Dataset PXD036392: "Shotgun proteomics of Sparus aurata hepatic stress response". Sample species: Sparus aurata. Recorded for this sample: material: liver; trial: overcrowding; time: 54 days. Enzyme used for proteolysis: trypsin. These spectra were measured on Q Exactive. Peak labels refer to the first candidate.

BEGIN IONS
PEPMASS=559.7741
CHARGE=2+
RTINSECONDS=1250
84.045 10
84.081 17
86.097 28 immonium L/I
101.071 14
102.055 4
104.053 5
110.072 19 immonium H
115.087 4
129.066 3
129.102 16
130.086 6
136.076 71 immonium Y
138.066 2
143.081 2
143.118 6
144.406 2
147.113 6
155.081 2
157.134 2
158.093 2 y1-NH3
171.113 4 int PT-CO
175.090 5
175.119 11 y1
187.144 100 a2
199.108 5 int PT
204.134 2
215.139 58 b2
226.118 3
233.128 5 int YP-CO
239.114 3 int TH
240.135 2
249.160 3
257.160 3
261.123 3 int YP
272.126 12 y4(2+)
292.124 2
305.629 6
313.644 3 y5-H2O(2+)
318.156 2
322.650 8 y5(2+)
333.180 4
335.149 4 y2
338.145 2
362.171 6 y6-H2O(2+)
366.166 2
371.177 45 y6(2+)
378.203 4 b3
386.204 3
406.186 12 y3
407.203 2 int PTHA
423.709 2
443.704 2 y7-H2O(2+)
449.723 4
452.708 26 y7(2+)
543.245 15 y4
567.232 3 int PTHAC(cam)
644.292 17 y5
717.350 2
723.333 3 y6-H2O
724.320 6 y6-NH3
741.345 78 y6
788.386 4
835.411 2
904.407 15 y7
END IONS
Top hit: TLYPTHAC(cam)R
Probability correct: 99%
Mods: carbamidomethylation on C8
Elemental formula: C48H75N15O14S
Monoisotopic mass: 1117.5339 Da
Precursor mass error: -0.2 ppm
Explained intensity: 79%
From protein: Phenylalanine-4-hydroxylase (PAH, A0A671WTF0)
Species: Sparus aurata
Observed mass: 1117.534 Da
Order taken from the database: T1-L2